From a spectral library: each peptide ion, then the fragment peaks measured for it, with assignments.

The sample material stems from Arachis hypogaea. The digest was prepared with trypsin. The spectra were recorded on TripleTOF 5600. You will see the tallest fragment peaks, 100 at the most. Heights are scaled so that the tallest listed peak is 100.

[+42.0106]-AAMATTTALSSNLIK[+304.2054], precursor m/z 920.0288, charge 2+
136.071	20.8
141.096	16.1
143.101	20.8
145.102	19.5
159.096	16.1
163.102	23.0
175.115	13.8
185.087	17.3
201.171	11.6
201.181	25.3
204.084	12.6
219.186	46.2
221.193	12.7
246.136	12.8
247.131	11.4
253.078	13.8
255.081	12.5
259.091	17.3
272.161	12.8 ALS internal
286.135	20.6
288.142	11.5 a3
289.131	13.7
304.151	10.4 TTT internal
305.199	10.3
305.215	11.5 whole tag
316.132	72.0 b3
343.189	11.0
347.192	9.1
348.184	10.3
358.123	19.6
375.181	10.3
376.254	11.1
387.167	33.5 b4
387.183	20.8
418.298	11.3
434.251	10.3
450.316	9.2
451.310	100.0 y1
451.339	25.4
470.205	28.0 b5-H2O
488.213	21.1 b5
488.232	23.4
515.282	13.2
546.250	9.7
548.363	11.7
553.259	10.3
554.259	12.7
555.277	13.2
564.411	23.1 y2
571.246	11.9 b6-H2O
571.269	30.0
572.249	14.6
589.289	9.4
654.286	24.1
654.307	17.3
655.327	9.4
663.348	9.4
672.305	36.6 b7-H2O
677.505	9.1
685.290	12.9
698.337	9.4
702.408	18.2
703.311	9.5
728.412	13.9
743.348	39.1 b8-H2O
743.385	25.4
761.364	12.6 b8
774.328	9.4
788.483	10.3
791.531	15.0 y4
795.465	9.2
866.486	11.4
874.438	16.0 b9
878.551	12.2 y5
878.596	19.6
879.580	11.4
897.018	9.2
901.527	11.2
940.573	15.4
965.578	23.7
965.596	36.1 y6
965.629	32.3
982.482	10.5
997.529	11.7
1044.557	9.4
1055.598	13.2
1066.632	9.5
1074.596	16.9
1077.584	17.9
1078.688	19.7 y7
1078.716	16.2
1079.673	17.7
1135.680	10.3
1149.715	10.3 y8
1149.752	28.7
1199.665	22.6
1250.812	19.6
1275.657	15.6
1351.852	10.7
1474.742	9.1
Posterior probability: 99%